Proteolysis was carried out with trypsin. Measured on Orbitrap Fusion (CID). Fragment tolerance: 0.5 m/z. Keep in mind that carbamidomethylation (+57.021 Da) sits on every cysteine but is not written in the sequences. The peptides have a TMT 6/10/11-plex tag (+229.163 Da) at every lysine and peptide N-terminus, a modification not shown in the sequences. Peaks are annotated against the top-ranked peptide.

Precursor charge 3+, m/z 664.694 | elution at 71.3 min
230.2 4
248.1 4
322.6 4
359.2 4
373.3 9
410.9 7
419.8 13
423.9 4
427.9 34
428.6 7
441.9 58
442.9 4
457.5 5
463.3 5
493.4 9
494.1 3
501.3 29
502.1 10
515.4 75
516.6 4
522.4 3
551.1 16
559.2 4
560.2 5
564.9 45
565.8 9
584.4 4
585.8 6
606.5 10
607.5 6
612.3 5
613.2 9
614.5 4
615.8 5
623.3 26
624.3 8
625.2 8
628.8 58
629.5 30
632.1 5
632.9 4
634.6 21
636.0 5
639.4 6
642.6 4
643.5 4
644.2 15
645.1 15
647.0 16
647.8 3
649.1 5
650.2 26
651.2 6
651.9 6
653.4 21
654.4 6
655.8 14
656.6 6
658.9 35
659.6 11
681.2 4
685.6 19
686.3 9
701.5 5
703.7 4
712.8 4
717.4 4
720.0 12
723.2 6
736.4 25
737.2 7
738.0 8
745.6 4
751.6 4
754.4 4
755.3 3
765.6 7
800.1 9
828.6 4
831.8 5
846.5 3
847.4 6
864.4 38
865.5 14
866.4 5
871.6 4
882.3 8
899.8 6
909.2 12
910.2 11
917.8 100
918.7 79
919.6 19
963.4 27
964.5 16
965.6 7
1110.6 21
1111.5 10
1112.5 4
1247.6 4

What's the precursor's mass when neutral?
The calculation (m/z − 1.00728) × 3 returns 1991.060 Da.

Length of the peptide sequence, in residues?
Its length is 12 residues.

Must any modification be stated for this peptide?
None to report.

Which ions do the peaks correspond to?
y3 = 463.3; y4 = 623.3; y5 = 736.4; y6 = 864.4; y7 = 963.4; y8 = 1110.6; y9 = 1247.6; b3 = 745.6; b3(2+) = 373.3; b4(2+) = 441.9; b5(2+) = 515.4; b6(2+) = 564.9; b7(2+) = 628.8; b7(3+) = 419.8; b8(2+) = 685.6; b9(2+) = 765.6; parent-H2O(3+) = 658.9; y5 M+1 = 737.2; y6 M+1 = 865.5; y7 M+1 = 964.5; y8 M+1 = 1111.5

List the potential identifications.
  KGTHFVQLCCQR | 99%

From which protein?
Methylcrotonoyl-CoA carboxylase beta chain, mitochondrial (MCCC2, Q9HCC0), residues 383 to 394.